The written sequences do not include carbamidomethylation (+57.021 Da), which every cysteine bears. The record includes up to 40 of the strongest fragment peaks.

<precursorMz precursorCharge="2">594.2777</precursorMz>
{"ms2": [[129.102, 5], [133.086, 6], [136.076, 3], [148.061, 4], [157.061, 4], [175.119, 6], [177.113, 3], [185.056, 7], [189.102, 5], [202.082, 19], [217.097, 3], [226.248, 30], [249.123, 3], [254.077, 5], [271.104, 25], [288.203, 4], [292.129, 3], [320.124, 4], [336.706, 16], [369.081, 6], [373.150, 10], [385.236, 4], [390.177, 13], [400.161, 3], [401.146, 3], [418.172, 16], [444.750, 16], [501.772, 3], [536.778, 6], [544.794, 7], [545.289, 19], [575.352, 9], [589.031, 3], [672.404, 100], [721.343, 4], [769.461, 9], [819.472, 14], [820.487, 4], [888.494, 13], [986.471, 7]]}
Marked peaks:
175.12,y1 +R
288.20,y2 +L
575.35,y5 +SSI
672.40,y6 +P
336.71,y6^2+
819.47,y7 +F
986.47,y8 +S(ph)
202.08,b2 +SN
369.08,b3 +S(ph)
888.49,y8-H3PO4
444.75,y8-H3PO4^2+
501.77,y9-H3PO4^2+
185.06,b2-NH3
271.10,b3-H3PO4
418.17,b4-H3PO4
545.29,parent-H3PO4^2+
Proposed sequence: SNS(ph)FPSSILR
Conf.: confident
Mass error: +2.1 ppm
Bonds covered: 6 of 9
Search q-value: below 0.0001
Observed mass: 1186.541 Da
Stretches of unproven order: S1-N2, S6-I8

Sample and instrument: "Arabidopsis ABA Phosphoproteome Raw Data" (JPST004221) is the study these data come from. Material from Arabidopsis thaliana was analysed. Conditions of this sample: strain: Col-0; genotype: wild type; material: root; treatment: abscisic acid (ABA); dose: 50 µM; time: 0 min; extract: phosphopeptide enrichment (HAMMOC). Digested with trypsin. The peptide ions were fragmented by HCD; the mass spectrometer was Q Exactive.